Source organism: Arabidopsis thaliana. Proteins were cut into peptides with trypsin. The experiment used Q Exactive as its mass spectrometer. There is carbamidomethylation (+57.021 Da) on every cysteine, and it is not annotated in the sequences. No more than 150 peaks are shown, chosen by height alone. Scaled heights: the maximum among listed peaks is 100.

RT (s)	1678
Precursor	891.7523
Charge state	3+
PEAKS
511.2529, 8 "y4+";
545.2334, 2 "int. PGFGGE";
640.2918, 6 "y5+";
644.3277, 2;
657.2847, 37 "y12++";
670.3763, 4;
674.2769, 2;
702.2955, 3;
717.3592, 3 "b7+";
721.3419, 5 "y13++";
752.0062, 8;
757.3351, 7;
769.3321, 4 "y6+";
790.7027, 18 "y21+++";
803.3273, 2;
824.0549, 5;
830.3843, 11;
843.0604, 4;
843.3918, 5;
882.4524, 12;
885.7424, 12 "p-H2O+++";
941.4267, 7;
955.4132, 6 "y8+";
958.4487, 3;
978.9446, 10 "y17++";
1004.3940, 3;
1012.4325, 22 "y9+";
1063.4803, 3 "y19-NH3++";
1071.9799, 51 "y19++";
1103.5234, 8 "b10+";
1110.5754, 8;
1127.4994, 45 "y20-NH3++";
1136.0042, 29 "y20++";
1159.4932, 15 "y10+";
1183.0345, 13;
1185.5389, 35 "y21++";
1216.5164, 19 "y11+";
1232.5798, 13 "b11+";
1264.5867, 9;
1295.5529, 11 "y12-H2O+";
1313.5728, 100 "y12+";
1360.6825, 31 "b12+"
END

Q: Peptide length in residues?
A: 24 amino acid residues.

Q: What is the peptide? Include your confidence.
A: FGVVQGEKEEEKPGFGGEEESNYK, probability 99%